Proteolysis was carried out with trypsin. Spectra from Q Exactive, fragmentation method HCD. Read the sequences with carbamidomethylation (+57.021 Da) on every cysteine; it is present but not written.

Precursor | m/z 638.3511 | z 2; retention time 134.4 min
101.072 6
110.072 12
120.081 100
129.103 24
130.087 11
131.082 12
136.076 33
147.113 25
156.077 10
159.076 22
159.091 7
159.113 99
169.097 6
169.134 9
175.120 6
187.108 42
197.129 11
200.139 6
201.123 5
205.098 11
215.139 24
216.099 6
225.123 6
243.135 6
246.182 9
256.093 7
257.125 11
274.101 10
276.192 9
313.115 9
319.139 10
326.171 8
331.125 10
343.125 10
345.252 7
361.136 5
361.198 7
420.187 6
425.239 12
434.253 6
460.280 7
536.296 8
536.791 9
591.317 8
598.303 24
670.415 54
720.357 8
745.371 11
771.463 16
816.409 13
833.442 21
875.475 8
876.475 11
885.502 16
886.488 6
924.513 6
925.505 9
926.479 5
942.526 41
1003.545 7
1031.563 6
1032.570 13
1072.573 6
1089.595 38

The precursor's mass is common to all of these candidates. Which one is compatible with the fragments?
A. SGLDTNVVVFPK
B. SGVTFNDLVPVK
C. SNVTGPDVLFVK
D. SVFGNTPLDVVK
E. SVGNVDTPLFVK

Answer: D
Matched b and y fragment ions: 1 for A, 4 for B, 2 for C, 10 for D and 5 for E.

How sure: secure
Fragment assignments: y1 147.113 | y2 246.182 | y3 345.252 | y4 460.280 | y6 670.415 | y7 771.463 | y8 885.502 | y9 942.526 | y10 1089.595 | b2 187.108 | y1-H2O 129.103 | y1-NH3 130.087 | y8-H2O 2+ 434.253 | y9-H2O 924.513 | y9-NH3 925.505 | y10-NH3 1072.573 | y10-H2O 2+ 536.296 | y10-NH3 2+ 536.791 | b2-H2O 169.097 | a2 159.113 | internal-FG 205.098 | internal-NT 216.099 | internal-FGN 319.139 | internal-PLD 326.171 | internal-FGNT 420.187 | internal-PLDV 425.239 | immonium F 120.081